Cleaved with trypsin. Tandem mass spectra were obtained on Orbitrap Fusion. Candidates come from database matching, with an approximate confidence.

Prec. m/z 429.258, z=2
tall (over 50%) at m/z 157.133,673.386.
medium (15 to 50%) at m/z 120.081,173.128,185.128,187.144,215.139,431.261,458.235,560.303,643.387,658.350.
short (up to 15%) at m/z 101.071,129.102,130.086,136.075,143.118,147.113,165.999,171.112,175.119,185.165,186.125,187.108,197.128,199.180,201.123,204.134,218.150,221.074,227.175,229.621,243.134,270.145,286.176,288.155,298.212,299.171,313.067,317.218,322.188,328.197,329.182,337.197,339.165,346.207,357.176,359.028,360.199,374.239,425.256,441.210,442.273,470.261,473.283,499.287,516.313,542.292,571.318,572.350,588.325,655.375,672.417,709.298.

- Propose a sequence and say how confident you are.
  #1 AILEGGLGK: 99%

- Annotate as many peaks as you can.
  147.113 is y1 | 204.134 is y2 | 317.218 is y3 | 374.239 is y4 | 431.261 is y5 | 560.303 is y6 | 673.386 is y7 | 337.197 is y7++ | 185.128 is b2 | 298.212 is b3 | 129.102 is y1-H2O | 130.086 is y1-NH3 | 186.125 is y2-H2O | 187.108 is y2-NH3 | 542.292 is y6-H2O | 655.375 is y7-H2O | 157.133 is a2 | 143.118 is internal GL-CO | 171.112 is internal GL | 199.180 is internal IL-CO | 215.139 is internal LE-CO | 227.175 is internal IL | 243.134 is internal LE | 357.176 is internal LEGG

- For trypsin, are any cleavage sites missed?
  Count: 0.

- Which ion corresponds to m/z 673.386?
  m/z 673.386 is due to y7, that is, the last 7 residues (LEGGLGK), charge 1+.